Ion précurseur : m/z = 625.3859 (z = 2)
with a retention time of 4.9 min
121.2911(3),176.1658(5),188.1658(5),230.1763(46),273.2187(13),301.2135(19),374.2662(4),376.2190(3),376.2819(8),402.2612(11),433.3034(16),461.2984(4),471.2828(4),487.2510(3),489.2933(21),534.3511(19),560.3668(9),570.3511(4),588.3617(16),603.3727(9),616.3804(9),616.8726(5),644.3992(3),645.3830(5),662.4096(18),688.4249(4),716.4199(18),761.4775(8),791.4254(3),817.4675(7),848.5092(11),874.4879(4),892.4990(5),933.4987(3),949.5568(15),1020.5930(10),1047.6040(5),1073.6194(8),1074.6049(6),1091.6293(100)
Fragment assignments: 376.28 [y1 +K[+229.1629]], 433.30 [y2 +G], 534.35 [y3 +T], 662.41 [y4 +Q], 761.48 [y5 +V], 848.51 [y6 +S], 949.56 [y7 +T], 301.21 [b1 +[+229.1629]-A], 402.26 [b2 +T], 489.29 [b3 +S], 588.36 [b4 +V], 716.42 [b5 +Q], 817.47 [b6 +T], 874.49 [b7 +G], 644.40 [y4-H2O], 645.38 [y4-NH3], 471.28 [b3-H2O], 570.35 [b4-H2O], 273.22 [a1], 374.27 [a2], 461.30 [a3], 560.37 [a4], 688.42 [a5], 616.38 [p-H2O++], 616.87 [p-NH3++]
Peptide: [+229.1629]-ATSVQTGK[+229.1629], high
Molecular formula: C48[13C]8H98N12[15N]2O17
Calculated mass: 1248.7443 Da
Precursor mass error: +10.3 ppm
Bond coverage: 7 of 7
From protein: Glutamate/gamma-aminobutyrate antiporter (gadC, P63235)
Protein positions: 2-9
Precursor neutral mass: 1248.757 Da

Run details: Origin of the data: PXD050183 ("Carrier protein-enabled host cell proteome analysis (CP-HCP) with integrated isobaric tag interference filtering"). Taxonomy: Escherichia coli. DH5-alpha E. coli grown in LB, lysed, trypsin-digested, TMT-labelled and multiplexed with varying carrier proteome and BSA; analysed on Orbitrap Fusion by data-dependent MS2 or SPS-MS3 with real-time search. Experimental condition: strain: DH5-alpha; material: cell lysate digest; medium: LB broth. The proteins had been digested by trypsin. The mass spectrometer used was Orbitrap Fusion, with HCD as the fragmentation method.